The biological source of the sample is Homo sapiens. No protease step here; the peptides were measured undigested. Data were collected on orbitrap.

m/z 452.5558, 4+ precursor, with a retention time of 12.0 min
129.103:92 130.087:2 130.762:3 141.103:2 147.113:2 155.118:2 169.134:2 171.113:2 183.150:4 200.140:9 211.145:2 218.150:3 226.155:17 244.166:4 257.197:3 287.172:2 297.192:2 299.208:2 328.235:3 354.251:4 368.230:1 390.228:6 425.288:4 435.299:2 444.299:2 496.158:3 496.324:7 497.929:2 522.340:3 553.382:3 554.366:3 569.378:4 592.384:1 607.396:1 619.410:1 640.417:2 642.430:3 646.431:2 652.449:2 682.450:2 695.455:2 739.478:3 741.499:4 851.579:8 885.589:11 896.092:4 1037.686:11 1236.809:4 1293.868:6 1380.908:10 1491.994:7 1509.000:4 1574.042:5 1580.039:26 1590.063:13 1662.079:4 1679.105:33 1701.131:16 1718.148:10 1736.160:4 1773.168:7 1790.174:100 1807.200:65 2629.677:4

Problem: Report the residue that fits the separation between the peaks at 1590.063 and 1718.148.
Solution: They sit 128.085 apart, and that matches lysine (K) (residue mass 128.095).

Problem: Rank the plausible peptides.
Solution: KVAKSPKKAKVAKPKKA
P(correct): 99%
Also possible: none in contention

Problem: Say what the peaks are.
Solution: 141.103 [b3-H2O++] | 200.140 [y2-H2O] | 211.145 [b2-NH3] | 218.150 [y2] | 287.172 [internal-AKS] | 297.192 [b6-H2O++] | 299.208 [b3] | 328.235 [y3-H2O] | 354.251 [internal-PKK] | 425.288 [b8-H2O++] | 435.299 [y8++] | 496.324 [b5-H2O] | 553.382 [internal-PKKAK] | 554.366 [y5-NH3] | 642.430 [y6] | 652.449 [internal-PKKAKV] | 682.450 [y13-NH3++] | 739.478 [b7] | 741.499 [y7] | 1236.809 [b12] | 1293.868 [y12] | 1380.908 [y13] | 1509.000 [y14] | 1580.039 [y15] | 1590.063 [b15] | 1662.079 [y16-NH3] | 1679.105 [y16] | 1701.131 [b16-NH3] | 1718.148 [b16] | 1807.200 [parent]

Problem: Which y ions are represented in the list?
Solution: y2, y6, y7, y8, y12, y13, y14, y15 and y16.